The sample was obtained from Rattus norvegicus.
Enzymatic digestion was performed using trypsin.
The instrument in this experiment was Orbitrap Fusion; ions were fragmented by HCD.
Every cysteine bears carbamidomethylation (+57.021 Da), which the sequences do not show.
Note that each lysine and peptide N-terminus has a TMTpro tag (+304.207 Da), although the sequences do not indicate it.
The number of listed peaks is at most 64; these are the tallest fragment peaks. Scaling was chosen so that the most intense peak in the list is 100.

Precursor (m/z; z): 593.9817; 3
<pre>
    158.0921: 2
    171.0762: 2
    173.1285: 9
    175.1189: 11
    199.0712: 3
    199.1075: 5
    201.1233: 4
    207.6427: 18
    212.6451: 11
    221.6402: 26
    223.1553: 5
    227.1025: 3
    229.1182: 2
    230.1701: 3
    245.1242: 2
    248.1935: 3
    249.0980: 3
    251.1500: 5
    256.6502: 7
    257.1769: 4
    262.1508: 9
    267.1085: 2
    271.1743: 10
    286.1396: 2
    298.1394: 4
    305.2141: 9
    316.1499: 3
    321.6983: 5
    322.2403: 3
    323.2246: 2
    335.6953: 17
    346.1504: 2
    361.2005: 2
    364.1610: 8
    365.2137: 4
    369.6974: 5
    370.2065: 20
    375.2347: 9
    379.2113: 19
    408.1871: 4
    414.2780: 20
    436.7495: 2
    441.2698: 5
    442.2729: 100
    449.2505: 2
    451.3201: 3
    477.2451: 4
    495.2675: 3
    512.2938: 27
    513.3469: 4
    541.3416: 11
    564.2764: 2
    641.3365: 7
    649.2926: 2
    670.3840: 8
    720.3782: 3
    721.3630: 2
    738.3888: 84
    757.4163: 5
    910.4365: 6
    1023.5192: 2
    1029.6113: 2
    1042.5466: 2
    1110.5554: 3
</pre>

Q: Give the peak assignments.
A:
mz,ion
175.1189,y1 +R
262.1508,y2 +S
375.2347,y3 +I
512.2938,y4 +H
256.6502,y4^2
641.3365,y5 +E
738.3888,y6 +P
369.6974,y6^2
910.4365,y8 +GD
1023.5192,y9 +I
1110.5554,y10 +S
442.2729,b1 +H
221.6402,b1^2
541.3416,b2 +V
271.1743,b2^2
670.3840,b3 +E
335.6953,b3^2
757.4163,b4 +S
379.2113,b4^2
1042.5466,b7 +IGD
158.0921,y1-NH3
245.1242,y2-NH3
495.2675,y4-NH3
720.3782,y6-H2O
721.3630,y6-NH3
370.2065,b4-H2O^2
414.2780,a1
513.3469,a2
173.1285,int(SI-CO)
199.1075,int(PE-CO)
201.1233,int(SI)
223.1553,int(HI-CO)
227.1025,int(PE)
229.1182,int(VE)
249.0980,int(EH-H2O)
251.1500,int(HI)
267.1085,int(EH)
286.1396,int(IGD)
298.1394,int(VES-H2O)
316.1499,int(VES)
346.1504,int(PEH-H2O)
364.1610,int(PEH)
477.2451,int(PEHI)
564.2764,int(PEHIS)
305.2141,whole tag

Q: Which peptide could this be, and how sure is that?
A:
  HVESIGDPEHISR (confident)

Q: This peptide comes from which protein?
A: Alpha-2-macroglobulin receptor-associated protein (Lrpap1, Q99068), residues 310 to 322.

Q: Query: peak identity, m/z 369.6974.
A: mz=369.6974; ion=y6^2; description=the last 6 residues (PEHISR), charge 2+

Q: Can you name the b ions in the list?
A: b1, b2, b3, b4 and b7.